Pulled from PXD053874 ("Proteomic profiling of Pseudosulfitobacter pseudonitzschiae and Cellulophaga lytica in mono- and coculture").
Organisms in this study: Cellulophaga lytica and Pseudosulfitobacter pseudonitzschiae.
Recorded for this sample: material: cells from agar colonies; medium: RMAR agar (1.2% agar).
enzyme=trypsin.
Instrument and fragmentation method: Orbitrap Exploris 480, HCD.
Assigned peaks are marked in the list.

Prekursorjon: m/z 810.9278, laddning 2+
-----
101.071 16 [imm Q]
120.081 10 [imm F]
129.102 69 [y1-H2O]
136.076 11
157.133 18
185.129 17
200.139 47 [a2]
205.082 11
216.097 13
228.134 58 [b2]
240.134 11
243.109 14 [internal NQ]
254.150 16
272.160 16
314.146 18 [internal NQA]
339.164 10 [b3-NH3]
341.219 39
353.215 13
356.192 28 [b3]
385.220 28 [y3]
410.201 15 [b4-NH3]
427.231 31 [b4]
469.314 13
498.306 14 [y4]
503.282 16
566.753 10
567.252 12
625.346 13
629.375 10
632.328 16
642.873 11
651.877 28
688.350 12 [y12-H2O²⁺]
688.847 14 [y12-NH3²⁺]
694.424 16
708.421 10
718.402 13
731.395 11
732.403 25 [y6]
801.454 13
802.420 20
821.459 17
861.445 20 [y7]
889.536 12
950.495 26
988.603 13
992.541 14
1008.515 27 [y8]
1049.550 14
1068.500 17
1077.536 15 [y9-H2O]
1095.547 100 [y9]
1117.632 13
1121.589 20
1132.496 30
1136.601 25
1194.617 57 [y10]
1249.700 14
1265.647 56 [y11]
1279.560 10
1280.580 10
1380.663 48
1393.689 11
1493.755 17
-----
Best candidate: LNQAVSFESFLHTK, high, 99%
Molecular formula: C74H113N19O22; Monoisotopic mass: 1619.8308 Da; Precursor error: +6.3 ppm; Intensity explained: 50%; Cleavages seen: 9 of 13; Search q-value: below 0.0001; Protein match: oxoglutarate dehydrogenase (succinyl-transferring) (Celly_1820, F0RC09); Residues: 187-200; Measured neutral mass: 1619.841 Da; Order taken from the database: L1-N2, S9-F10, H12-K14
Apparently also in the isolation window: KIDESVESAFEVLR/2 at m/z 811.43, with 950.495 -> y8 | 1136.601 -> y10 | 1380.663 -> y12 | 1493.755 -> y13